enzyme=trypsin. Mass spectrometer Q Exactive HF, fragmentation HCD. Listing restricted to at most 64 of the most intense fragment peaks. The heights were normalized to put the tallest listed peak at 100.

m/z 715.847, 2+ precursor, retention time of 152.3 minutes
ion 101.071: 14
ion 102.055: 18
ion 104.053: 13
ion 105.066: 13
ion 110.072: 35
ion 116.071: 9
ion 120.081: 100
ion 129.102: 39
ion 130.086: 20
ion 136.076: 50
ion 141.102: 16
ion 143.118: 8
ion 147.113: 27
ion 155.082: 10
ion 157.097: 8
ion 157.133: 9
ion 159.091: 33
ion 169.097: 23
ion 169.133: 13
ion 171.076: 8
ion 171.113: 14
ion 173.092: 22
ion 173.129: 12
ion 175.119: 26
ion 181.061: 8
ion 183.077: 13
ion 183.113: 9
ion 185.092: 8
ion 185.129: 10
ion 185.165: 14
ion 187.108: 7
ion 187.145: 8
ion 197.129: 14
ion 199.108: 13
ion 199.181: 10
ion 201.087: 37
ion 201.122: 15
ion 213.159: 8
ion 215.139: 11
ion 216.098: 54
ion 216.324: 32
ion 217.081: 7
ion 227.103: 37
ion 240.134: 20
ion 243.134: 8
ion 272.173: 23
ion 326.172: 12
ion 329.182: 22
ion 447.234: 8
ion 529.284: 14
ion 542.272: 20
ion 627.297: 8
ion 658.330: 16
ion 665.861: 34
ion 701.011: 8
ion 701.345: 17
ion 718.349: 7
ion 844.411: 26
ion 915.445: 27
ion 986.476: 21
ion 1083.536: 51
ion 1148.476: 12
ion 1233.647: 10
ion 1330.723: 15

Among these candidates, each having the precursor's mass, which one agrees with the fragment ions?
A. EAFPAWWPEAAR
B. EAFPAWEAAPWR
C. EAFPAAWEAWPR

Chosen: C (EAFPAAWEAWPR). Matching the b and y ions to the spectrum gives 6 for A, 7 for B and 10 for C.

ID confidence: almost certain, 99%
Ion assignments: a1 = 102.055 | F immonium = 120.081 | W immonium = 159.091 | a2 = 173.092 | y1 = 175.119 | b2-H2O = 183.077 | b2 = 201.087 | int. PAA = 240.134 | y2 = 272.173 | y4 = 529.284 | y9^2+ = 542.272 | y5 = 658.330 | y6 = 844.411 | y7 = 915.445 | y8 = 986.476 | y9 = 1083.536